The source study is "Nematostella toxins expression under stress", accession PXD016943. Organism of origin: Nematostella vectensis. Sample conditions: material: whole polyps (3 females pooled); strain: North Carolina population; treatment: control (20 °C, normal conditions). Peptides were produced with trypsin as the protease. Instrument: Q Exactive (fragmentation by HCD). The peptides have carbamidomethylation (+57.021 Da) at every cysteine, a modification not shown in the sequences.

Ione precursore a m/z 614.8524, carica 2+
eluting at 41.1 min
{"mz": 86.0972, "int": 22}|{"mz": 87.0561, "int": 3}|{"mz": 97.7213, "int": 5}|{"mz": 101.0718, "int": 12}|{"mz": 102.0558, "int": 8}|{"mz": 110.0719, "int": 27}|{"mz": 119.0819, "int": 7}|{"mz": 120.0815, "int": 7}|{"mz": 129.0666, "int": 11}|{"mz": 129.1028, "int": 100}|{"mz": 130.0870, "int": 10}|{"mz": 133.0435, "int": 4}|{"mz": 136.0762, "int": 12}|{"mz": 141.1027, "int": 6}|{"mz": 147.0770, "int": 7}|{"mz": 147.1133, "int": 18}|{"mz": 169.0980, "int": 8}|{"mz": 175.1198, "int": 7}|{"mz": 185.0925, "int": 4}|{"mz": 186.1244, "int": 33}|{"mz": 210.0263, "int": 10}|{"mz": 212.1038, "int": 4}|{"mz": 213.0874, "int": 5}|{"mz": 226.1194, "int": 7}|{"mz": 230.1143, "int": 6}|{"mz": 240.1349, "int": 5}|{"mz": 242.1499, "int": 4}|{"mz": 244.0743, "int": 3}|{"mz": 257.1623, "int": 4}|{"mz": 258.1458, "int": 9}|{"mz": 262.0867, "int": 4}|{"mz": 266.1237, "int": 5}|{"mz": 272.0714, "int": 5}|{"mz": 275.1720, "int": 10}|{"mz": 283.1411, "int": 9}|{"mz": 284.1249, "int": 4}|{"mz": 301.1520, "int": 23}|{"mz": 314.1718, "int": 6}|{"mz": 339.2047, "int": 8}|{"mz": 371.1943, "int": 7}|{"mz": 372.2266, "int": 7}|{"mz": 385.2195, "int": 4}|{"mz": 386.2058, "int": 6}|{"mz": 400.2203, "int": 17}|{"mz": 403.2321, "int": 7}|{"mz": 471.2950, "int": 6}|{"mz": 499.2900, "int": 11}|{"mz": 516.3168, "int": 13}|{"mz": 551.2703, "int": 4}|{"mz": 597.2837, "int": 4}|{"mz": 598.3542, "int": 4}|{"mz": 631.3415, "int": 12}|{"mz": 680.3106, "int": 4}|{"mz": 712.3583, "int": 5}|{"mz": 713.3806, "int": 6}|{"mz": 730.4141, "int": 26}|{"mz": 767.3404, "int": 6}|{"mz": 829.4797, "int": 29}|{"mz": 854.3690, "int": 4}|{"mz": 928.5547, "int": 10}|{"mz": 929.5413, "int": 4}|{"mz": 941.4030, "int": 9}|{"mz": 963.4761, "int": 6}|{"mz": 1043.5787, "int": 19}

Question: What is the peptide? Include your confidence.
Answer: GKDVVVDIQQK
Chance of being right: 99%
Other possibilities: none

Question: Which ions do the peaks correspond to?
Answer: {"y1 +K": 147.1133, "y2 +Q": 275.1720, "y3 +Q": 403.2321, "y4 +I": 516.3168, "y5 +D": 631.3415, "y6 +V": 730.4141, "y7 +V": 829.4797, "y8 +V": 928.5547, "y9 +D": 1043.5787, "b2 +GK": 186.1244, "b3 +D": 301.1520, "b4 +V": 400.2203, "b5 +V": 499.2900, "b6 +V": 598.3542, "b7 +D": 713.3806, "y1-H2O": 129.1028, "y1-NH3": 130.0870, "y2-H2O": 257.1623, "y2-NH3": 258.1458, "y3-H2O": 385.2195, "y3-NH3": 386.2058, "b2-NH3": 169.0980, "b3-H2O": 283.1411, "b3-NH3": 284.1249, "a4": 372.2266, "a5": 471.2950, "internal IQ": 242.1499, "internal DVV": 314.1718, "imm. L/I": 86.0972, "imm. Q": 101.0718}

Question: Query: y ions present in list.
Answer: y1, y2, y3, y4, y5, y6, y7, y8 and y9.

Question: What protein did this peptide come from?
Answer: Nuclear migration protein nudC (NEMVEDRAFT_v1g161193, A7RPB6), residues 180 to 190.

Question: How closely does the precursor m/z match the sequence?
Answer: +6.5 ppm, based on a calculated m/z of 614.8484.